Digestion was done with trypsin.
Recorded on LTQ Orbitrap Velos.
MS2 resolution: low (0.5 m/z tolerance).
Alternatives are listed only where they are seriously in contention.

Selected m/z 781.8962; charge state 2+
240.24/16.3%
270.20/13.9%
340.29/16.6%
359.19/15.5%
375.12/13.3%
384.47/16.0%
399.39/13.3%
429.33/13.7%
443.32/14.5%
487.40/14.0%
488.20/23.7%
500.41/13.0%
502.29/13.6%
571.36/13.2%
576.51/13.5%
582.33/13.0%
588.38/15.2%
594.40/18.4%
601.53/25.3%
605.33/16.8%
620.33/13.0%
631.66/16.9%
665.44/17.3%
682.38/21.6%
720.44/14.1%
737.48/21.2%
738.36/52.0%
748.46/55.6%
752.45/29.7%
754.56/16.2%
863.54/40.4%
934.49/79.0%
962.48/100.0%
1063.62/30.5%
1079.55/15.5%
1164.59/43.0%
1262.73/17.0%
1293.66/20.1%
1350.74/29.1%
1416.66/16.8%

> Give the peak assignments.
b3+ at 270.20; y3+ at 359.19; b4+ at 399.39; y4+ at 487.40; b5+ at 500.41; y5-NH3+ at 571.36; y5+ at 588.38; b7-H2O+ at 682.38; y6+ at 748.46; y7+ at 863.54; y8+ at 934.49; y9+ at 1063.62; y10+ at 1164.59; y11+ at 1293.66; y12+ at 1350.74; b13+ at 1416.66

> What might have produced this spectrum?
LVGETEADC[Carbamidomethyl]TQVLK
Assignment confidence: firm

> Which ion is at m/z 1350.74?
m/z 1350.74 = y12+; the last 12 residues (GETEADCTQVLK), charge 1+.

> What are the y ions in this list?
y3, y4, y5, y6, y7, y8, y9, y10, y11 and y12.